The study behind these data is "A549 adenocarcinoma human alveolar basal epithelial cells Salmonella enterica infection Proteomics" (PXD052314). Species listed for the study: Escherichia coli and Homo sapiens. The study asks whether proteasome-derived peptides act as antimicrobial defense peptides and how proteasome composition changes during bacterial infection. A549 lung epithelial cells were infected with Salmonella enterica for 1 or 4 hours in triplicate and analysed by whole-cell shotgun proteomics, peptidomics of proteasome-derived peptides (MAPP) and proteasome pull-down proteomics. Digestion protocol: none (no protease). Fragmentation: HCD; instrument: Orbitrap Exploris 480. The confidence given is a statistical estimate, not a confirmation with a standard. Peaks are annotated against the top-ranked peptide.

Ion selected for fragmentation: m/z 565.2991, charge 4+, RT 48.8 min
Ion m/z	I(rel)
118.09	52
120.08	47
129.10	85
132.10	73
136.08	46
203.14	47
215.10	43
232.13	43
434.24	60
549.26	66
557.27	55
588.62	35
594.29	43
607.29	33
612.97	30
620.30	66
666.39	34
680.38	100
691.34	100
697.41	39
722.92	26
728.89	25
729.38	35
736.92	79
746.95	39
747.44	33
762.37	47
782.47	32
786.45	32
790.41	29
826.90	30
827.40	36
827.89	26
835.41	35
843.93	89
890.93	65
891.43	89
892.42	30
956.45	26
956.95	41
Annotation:
m/z 132.10: y1
m/z 203.14: y2
m/z 728.89: b13(2+)
m/z 729.38: b13(2+)+i
m/z 835.41: b15-17(2+)
m/z 843.93: b15(2+)
Suggested sequence: QRVDKDRSGVISDTELQQAL 0.60